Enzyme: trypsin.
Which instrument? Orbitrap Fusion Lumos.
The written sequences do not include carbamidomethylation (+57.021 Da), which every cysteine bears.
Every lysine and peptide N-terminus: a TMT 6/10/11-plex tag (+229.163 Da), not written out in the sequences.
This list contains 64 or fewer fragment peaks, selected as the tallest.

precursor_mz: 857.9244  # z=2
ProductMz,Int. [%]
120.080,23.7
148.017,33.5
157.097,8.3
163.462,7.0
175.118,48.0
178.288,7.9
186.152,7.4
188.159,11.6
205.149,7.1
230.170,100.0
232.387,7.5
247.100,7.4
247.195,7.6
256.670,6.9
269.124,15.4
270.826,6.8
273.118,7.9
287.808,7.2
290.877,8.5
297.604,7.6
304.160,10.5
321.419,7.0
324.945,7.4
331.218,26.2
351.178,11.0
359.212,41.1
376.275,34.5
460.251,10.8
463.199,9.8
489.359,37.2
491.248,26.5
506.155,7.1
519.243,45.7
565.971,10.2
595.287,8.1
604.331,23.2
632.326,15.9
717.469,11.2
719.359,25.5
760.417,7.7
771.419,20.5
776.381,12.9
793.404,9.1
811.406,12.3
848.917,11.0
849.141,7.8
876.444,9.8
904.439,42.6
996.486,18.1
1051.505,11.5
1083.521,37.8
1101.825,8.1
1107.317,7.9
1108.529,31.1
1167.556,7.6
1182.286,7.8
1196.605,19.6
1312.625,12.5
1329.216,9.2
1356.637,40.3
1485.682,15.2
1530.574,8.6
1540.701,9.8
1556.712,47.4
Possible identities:
1. ECLSGQFGFGVER, 0.99
PTMs: only the fixed ones; Elemental formula: C72[13C]4H116N19[15N]O23S; Calculated mass: 1713.8347 Da; Precursor error: -0.3 ppm; Cleavages seen: 12 of 12
Ions assigned: [(120.08, "imm(F)"), (157.10, "internal-GV"), (175.12, "y1"), (230.17, "cleaved tag"), (273.12, "internal-SGQ"), (304.16, "y2"), (331.22, "a1"), (359.21, "b1"), (460.25, "y4"), (491.25, "a2"), (519.24, "b2"), (604.33, "a3"), (632.33, "b3"), (719.36, "b4"), (776.38, "b5"), (793.40, "y7-18"), (811.41, "y7"), (848.92, "prec-18(2+)"), (876.44, "a6"), (904.44, "b6"), (996.49, "y9"), (1051.51, "b7"), (1083.52, "y10"), (1108.53, "b8"), (1196.61, "y11"), (1312.63, "b10"), (1356.64, "y12")]